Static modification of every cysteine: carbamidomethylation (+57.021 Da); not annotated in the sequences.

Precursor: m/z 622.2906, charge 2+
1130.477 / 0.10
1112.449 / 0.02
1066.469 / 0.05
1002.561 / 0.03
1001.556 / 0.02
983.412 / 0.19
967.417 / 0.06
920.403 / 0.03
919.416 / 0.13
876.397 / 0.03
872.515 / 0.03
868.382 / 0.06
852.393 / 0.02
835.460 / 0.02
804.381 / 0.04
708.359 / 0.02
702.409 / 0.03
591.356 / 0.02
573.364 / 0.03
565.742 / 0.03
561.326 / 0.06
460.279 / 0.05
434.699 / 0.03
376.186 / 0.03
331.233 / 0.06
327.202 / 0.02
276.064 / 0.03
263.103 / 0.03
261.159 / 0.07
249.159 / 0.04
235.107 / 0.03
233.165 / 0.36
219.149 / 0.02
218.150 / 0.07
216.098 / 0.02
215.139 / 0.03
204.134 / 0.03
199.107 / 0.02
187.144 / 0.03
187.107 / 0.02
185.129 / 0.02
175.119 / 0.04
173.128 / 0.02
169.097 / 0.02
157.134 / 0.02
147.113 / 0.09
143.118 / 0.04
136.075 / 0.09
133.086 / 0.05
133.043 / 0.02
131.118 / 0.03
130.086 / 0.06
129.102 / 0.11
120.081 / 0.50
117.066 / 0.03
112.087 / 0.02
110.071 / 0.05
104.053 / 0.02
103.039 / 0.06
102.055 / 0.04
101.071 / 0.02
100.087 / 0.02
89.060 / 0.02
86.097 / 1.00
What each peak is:
* 147.11 = y1
* 218.15 = y2
* 331.23 = y3
* 460.28 = y4
* 561.33 = y5
* 708.36 = y6
* 868.38 = y7
* 434.70 = y7++
* 983.41 = y8
* 1130.48 = y9
* 565.74 = y9++
* 261.16 = b2
* 376.19 = b3
* 129.10 = y1-H2O
* 130.09 = y1-NH3
* 919.42 = y8-CH4SO
* 233.17 = a2
* 157.13 = int(LA-CO)
* 185.13 = int(LA)
* 235.11 = int(FD-CO)
* 263.10 = int(FD)
* 276.06 = int(DC)
* 86.10 = immonium L/I
* 102.06 = immonium E
* 104.05 = immonium M
* 120.08 = immonium F
* 133.04 = immonium C(cam)
Leading candidate: IFDCM[Oxidation]TELAK
Certainty: confident
Competing matches: -
Mods: oxidation on M5 | Formula: C53H86N12O18S2 | Error: +3.4 ppm | Bond coverage: 9 of 9 | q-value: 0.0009 | From protein: 4Fe-4S Mo/W bis-MGD-type domain-containing protein (HMP0721_2296, E6MJW1) | Residues: 77-86 | Taxon: Pseudoramibacter alactolyticus | Order not shown by the fragments: none

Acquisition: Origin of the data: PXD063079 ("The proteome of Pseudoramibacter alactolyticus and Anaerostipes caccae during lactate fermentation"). Species in the dataset: Anaerostipes caccae and Pseudoramibacter alactolyticus. Sample conditions: material: cells; time: mid-exponential phase. Digestion: trypsin. Instrument: Q Exactive (fragmentation by HCD).